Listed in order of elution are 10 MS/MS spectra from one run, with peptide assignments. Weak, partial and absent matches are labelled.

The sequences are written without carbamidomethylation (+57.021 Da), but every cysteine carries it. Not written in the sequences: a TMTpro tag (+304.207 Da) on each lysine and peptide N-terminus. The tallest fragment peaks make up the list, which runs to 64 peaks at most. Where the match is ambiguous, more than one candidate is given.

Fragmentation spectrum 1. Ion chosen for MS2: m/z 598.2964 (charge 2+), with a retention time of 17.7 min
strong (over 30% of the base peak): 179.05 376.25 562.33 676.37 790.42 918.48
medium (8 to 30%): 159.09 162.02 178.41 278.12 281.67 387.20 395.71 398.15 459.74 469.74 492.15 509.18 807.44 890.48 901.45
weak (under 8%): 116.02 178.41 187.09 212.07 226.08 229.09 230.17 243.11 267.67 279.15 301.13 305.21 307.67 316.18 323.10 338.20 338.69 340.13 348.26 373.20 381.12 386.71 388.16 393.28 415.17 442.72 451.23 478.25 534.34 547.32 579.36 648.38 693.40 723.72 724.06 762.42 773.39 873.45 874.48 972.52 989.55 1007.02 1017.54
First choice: AWNNQVC
Estimated confidence: 0.99
Calculated mass: 1194.5776 Da
Termini: one end was not made by the enzyme
Ion assignments: 179.05 [y1]; 278.12 [y2]; 376.25 [b1]; 562.33 [b2]; 676.37 [b3]; 790.42 [b4]; 918.48 [b5]; 1017.54 [b6]; 388.16 [y3-18]; 773.39 [b4-17]; 901.45 [b5-17]; 348.26 [a1]; 534.34 [a2]; 648.38 [a3]; 762.42 [a4]; 890.48 [a5]; 989.55 [a6]; 229.09 [int(NN)]; 243.11 [int(NQ)]; 301.13 [int(WN)]; 415.17 [int(WNN)]; 159.09 [W immonium]; 305.21 [intact tag]

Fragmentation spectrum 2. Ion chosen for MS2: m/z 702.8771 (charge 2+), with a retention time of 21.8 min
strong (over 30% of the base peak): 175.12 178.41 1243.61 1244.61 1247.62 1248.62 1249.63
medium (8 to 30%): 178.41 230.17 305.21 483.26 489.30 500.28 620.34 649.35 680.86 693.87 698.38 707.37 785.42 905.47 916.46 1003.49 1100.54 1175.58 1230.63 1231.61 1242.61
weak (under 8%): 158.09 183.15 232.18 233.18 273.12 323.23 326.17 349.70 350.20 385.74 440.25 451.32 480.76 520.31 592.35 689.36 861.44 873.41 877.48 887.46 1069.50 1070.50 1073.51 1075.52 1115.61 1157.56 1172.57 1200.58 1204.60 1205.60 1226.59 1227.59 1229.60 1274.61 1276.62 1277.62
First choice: PSMSPTPLDR
Estimated confidence: 0.99
Calculated mass: 1403.7403 Da
Ion assignments: 175.12 [y1]; 500.28 [y4]; 698.38 [y6]; 349.70 [y6^2+]; 785.42 [y7]; 916.46 [y8]; 1003.49 [y9]; 489.30 [b2]; 620.34 [b3]; 707.37 [b4]; 905.47 [b6]; 1115.61 [b8]; 1230.63 [b9]; 158.09 [y1-17]; 273.12 [y2-17]; 483.26 [y4-17]; 689.36 [b4-18]; 887.46 [b6-18]; 592.35 [a3]; 877.48 [a6]; 693.87 [parent-18^2+]; 326.17 [int(PLD)]; 305.21 [intact tag]

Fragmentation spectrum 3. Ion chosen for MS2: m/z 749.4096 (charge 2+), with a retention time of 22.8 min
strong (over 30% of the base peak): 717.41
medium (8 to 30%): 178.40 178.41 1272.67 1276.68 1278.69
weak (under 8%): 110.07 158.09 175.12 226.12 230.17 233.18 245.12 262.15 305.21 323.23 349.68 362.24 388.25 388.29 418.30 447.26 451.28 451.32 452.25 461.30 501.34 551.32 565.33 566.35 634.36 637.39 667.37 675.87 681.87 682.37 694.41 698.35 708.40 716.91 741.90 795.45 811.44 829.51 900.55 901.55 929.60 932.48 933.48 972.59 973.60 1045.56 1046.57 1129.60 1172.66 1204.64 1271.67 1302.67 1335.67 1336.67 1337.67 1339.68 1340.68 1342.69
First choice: M[Oxidation]LSQLAAAESR at M+1
Estimated confidence: 0.60
Ion assignments: 175.12 [y1]; 262.15 [y2]; 932.48 [y9]; 1045.56 [y10]; 452.25 [b1]; 565.33 [b2]; 158.09 [y1-17]; 245.12 [y2-17]; 501.34 [b2-64]; 634.36 [b3-18]; 829.51 [b5-64]; 900.55 [b6-64]; 716.91 [parent-64^2+]; 305.21 [intact tag]; 717.41 [parent-64^2+ isotope]; 901.55 [b6-64 isotope]; 933.48 [y9 isotope]; 1046.57 [y10 isotope]

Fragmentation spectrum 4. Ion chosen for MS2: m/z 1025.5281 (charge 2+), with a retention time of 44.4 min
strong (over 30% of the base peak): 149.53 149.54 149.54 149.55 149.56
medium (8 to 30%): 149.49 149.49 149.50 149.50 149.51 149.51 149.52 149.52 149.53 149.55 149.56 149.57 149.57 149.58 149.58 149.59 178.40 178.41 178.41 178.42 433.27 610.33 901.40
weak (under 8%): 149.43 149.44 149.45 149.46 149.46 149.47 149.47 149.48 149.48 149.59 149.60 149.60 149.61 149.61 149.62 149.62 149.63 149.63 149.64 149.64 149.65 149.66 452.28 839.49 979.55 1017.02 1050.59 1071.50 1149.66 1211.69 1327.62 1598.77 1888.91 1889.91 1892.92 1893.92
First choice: FSALQQAVPT[Dehydrated]ESTDNR
Estimated confidence: 0.10
Competing matches: FSALQQAVPTEST[Dehydrated]DNR, probability 0.10; FSALQQAVPTESTD[Dehydrated]NR, probability 0.05; FSALQQAVPTE[Dehydrated]STDNR, probability 0.05
Localization is not certain.
Ion assignments for the leading candidate: 901.40 [y8]; 1071.50 [y10]; 1327.62 [y12]; 1598.77 [y15]; 452.28 [b1]; 979.55 [b6]; 1050.59 [b7]; 1149.66 [b8]; 1017.02 [parent-17^2+]

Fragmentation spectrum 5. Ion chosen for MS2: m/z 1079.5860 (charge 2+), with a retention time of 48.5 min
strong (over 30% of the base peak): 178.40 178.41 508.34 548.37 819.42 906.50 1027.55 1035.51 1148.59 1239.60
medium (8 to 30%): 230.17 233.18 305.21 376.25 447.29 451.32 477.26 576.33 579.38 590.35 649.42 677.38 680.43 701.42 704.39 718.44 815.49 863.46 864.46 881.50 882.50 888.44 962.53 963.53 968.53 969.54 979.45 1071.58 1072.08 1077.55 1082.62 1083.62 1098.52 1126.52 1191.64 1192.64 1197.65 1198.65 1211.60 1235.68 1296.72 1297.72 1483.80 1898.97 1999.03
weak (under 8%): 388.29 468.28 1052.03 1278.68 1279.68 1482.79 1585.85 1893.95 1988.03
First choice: AAETWVDISSNTAGK
Estimated confidence: 0.99
Calculated mass: 2157.1563 Da
Termini: one end was not made by the enzyme
Ion assignments: 451.32 [y1]; 508.34 [y2]; 579.38 [y3]; 680.43 [y4]; 881.50 [y6]; 968.53 [y7]; 376.25 [b1]; 447.29 [b2]; 576.33 [b3]; 677.38 [b4]; 863.46 [b5]; 962.53 [b6]; 1077.55 [b7]; 1278.68 [y10-17]; 305.21 [intact tag]; 1279.68 [y10-17 isotope]

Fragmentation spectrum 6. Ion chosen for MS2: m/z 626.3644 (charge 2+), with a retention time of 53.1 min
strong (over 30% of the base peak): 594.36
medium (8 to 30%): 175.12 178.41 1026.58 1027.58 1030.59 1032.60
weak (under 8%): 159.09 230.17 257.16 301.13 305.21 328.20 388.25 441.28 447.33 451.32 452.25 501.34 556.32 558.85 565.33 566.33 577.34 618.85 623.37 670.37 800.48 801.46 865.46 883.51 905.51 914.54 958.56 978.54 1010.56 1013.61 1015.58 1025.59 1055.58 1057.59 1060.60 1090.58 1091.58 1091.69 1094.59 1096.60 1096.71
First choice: M[Oxidation]IWNLVR
Estimated confidence: 0.80
Ion assignments: 175.12 [y1]; 800.48 [y6]; 452.25 [b1]; 565.33 [b2]; 865.46 [b4]; 978.54 [b5]; 257.16 [y2-17]; 670.37 [y5-17]; 501.34 [b2-64]; 801.46 [b4-64]; 914.54 [b5-64]; 1013.61 [b6-64]; 594.36 [parent-64^2+]; 159.09 [W immonium]; 305.21 [intact tag]

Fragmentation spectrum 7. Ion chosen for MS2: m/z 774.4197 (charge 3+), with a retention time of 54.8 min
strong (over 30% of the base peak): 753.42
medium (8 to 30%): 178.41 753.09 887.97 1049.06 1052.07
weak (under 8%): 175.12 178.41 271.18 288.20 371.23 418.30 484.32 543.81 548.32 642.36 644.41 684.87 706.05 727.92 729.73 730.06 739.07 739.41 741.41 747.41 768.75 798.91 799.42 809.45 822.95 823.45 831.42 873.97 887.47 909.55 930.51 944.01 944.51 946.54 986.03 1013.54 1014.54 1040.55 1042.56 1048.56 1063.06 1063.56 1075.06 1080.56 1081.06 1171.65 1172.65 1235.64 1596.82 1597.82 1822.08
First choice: LSRPPACPQGLYELM[Oxidation]LR
Estimated confidence: 0.90
Calculated mass: 2320.2356 Da
Termini: one end was not made by the enzyme
Ion assignments: 175.12 [y1]; 288.20 [y2]; 548.32 [y4]; 1235.64 [y10]; 418.30 [b1]; 543.81 [b7^2+]; 684.87 [b10^2+]; 741.41 [b11^2+]; 822.95 [b12^2+]; 887.47 [b13^2+]; 944.01 [b14^2+]; 271.18 [y2-17]; 484.32 [y4-64]; 946.54 [y8-64]; 1171.65 [y10-64]; 1596.82 [y14-64]; 644.41 [b3-17]; 371.23 [b4-17^2+]; 909.55 [b6-17]; 753.09 [parent-64^3+]; 768.75 [parent-17^3+]; 823.45 [b12^2+ isotope]; 887.97 [b13^2+ isotope]; 944.51 [b14^2+ isotope]; 1172.65 [y10-64 isotope]

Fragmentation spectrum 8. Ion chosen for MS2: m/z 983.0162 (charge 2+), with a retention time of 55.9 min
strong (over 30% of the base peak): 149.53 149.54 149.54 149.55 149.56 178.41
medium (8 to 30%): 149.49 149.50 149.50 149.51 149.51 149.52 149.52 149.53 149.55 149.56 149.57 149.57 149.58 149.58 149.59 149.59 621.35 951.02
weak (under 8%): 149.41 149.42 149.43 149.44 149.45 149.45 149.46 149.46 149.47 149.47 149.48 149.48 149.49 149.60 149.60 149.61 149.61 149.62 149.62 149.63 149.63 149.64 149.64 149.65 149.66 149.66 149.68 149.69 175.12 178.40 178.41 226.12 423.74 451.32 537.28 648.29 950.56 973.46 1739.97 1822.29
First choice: SLLQM[Oxidation]VPLDEGASER
Estimated confidence: 0.25
Ion assignments: 175.12 [y1]; 648.29 [y6]; 973.46 [y9]; 951.02 [parent-64^2+]

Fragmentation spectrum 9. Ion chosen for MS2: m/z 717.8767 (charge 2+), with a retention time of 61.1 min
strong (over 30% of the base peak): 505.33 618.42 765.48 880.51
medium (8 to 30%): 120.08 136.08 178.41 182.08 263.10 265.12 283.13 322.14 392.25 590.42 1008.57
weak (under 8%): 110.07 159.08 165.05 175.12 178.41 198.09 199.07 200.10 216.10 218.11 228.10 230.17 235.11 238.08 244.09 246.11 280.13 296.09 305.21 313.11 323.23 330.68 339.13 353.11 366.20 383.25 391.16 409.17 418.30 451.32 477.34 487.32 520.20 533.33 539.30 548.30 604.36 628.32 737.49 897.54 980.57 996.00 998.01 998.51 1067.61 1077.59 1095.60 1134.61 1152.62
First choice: SLIFDQSGTY
Estimated confidence: 0.99
Calculated mass: 1433.7363 Da
Termini: one end was not made by the enzyme
Ion assignments: 182.08 [y1]; 283.13 [y2]; 392.25 [b1]; 505.33 [b2]; 618.42 [b3]; 765.48 [b4]; 880.51 [b5]; 1008.57 [b6]; 1095.60 [b7]; 1152.62 [b8]; 265.12 [y2-18]; 322.14 [y3-18]; 409.17 [y4-18]; 487.32 [b2-18]; 1077.59 [b7-18]; 1134.61 [b8-18]; 477.34 [a2]; 590.42 [a3]; 737.49 [a4]; 980.57 [a6]; 1067.61 [a7]; 159.08 [int(GT)]; 198.09 [int(QS-18)]; 216.10 [int(QS)]; 228.10 [int(SGT-18)]; 235.11 [int(FD-28)]; 244.09 [int(DQ)]; 246.11 [int(SGT)]; 263.10 [int(FD)]; 391.16 [int(FDQ)]; 120.08 [F immonium]; 136.08 [Y immonium]; 305.21 [intact tag]

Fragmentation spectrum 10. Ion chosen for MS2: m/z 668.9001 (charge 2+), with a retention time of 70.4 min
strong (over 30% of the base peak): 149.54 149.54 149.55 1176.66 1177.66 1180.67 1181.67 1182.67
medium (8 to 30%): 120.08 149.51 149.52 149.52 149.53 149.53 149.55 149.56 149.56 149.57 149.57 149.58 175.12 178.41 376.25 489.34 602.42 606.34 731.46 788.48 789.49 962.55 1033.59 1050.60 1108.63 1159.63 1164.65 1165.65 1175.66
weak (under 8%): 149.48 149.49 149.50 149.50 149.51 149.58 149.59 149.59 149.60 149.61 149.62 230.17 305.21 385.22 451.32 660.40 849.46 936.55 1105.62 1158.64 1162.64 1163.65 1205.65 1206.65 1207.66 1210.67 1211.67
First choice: ALLEGFNIR
Estimated confidence: 0.80
Ion assignments: 175.12 [y1]; 606.34 [y5]; 376.25 [b1]; 489.34 [b2]; 602.42 [b3]; 731.46 [b4]; 788.48 [b5]; 385.22 [y3-17]; 120.08 [F immonium]; 305.21 [intact tag]

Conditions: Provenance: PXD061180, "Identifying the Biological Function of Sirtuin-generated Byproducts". In terms of species, the sample is from Homo sapiens. Conditions of this sample: strain: HCT116; material: cell lysate; extract: soluble fraction after 48-58 °C heat gradient; multiplexed treatments: water control, O-acetyl-ADP-ribose, ADP-ribose, nicotinamide, NAD, AMP (1 mM each). The proteins underwent trypsin digestion. Data were collected with HCD fragmentation on Orbitrap Fusion Lumos.